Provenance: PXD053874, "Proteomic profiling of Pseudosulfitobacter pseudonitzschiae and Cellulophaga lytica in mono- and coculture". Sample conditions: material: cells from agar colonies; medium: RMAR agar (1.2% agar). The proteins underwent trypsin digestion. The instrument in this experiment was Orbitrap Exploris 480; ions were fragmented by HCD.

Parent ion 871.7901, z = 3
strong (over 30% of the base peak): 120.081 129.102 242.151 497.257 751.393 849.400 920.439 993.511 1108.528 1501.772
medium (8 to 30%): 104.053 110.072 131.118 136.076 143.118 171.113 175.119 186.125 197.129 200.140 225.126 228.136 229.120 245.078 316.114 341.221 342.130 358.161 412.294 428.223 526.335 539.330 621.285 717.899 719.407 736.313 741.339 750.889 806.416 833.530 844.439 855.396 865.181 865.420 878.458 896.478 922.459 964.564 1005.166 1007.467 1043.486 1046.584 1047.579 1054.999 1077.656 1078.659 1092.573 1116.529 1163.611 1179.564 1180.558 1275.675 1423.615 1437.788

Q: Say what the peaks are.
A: [(175.119, "y1"), (621.285, "y5"), (736.313, "y6"), (849.400, "y7"), (920.439, "y8"), (1007.467, "y9"), (1108.528, "y10"), (1179.564, "y11"), (1423.615, "y13"), (171.113, "b2"), (412.294, "b4"), (526.335, "b5"), (833.530, "b8"), (964.564, "b9"), (1077.656, "b10"), (539.330, "b10^2"), (717.899, "b13^2"), (1047.579, "b20^2"), (143.118, "a2"), (316.114, "internal-DEA"), (358.161, "internal-LDE"), (104.053, "M immonium"), (1078.659, "b10 iso1"), (1180.558, "y11 iso1")]

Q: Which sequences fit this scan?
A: AVLKNPPIMILDEATSALDTESER (confidence 99%)

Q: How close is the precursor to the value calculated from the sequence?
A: The calculated m/z equals 871.7862; accordingly, the error equals +4.5 ppm.

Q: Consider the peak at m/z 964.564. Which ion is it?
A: mz=964.564; ion=b9; description=the first 9 residues (AVLKNPPIM), charge 1+

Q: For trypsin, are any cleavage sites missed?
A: The sequence shows 1: after K4.